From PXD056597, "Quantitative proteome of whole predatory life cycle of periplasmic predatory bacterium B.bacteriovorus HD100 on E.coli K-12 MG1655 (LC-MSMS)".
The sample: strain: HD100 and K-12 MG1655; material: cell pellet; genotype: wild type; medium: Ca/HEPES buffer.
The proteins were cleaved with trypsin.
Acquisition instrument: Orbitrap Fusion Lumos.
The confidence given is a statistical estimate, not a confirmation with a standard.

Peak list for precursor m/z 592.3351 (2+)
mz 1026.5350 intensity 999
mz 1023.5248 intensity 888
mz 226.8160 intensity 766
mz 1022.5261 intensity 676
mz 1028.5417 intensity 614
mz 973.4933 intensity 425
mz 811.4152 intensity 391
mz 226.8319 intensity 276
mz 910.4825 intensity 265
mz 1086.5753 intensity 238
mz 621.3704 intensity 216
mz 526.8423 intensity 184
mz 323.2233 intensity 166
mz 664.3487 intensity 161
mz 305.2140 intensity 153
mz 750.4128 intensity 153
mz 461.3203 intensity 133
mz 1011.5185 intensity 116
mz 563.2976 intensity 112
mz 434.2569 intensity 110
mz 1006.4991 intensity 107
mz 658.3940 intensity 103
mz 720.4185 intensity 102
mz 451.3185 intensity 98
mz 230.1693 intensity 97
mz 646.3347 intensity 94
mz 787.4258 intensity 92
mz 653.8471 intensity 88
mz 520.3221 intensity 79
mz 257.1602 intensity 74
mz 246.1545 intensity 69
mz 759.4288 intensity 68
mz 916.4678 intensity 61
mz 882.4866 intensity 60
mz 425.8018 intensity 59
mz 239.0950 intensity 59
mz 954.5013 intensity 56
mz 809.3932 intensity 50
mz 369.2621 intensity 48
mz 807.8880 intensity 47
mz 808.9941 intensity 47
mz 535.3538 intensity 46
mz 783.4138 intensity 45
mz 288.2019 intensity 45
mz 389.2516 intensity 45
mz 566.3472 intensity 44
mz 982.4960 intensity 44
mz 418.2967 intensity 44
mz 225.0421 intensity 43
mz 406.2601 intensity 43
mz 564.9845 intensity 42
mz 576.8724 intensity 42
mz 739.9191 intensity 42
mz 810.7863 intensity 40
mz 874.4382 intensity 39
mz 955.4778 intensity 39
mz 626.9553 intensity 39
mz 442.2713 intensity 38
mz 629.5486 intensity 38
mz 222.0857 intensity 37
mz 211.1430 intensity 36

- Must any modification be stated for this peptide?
  Yes. What should be reported: a TMTpro tag on the N-terminus.

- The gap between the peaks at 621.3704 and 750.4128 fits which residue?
  Subtraction gives 129.0424, which matches the residue mass of glutamate (E) (129.0426).

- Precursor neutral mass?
  1182.656 Da, i.e. (m/z − 1.00728) × 2.

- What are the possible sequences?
  1. (+304.21)-EETFVVR 0.98

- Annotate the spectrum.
  y2-NH3: 257.1602
tag ion: 305.2140
a1: 406.2601
b1: 434.2569
y4: 520.3221
b2: 563.2976
y5: 621.3704
b3-H2O: 646.3347
b3: 664.3487
y6: 750.4128
a4: 783.4138
b4: 811.4152
a5: 882.4866
b5: 910.4825

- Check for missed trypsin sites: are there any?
  There are none.

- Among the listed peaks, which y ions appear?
  y4, y5 and y6.

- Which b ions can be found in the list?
  b1, b2, b3, b4 and b5.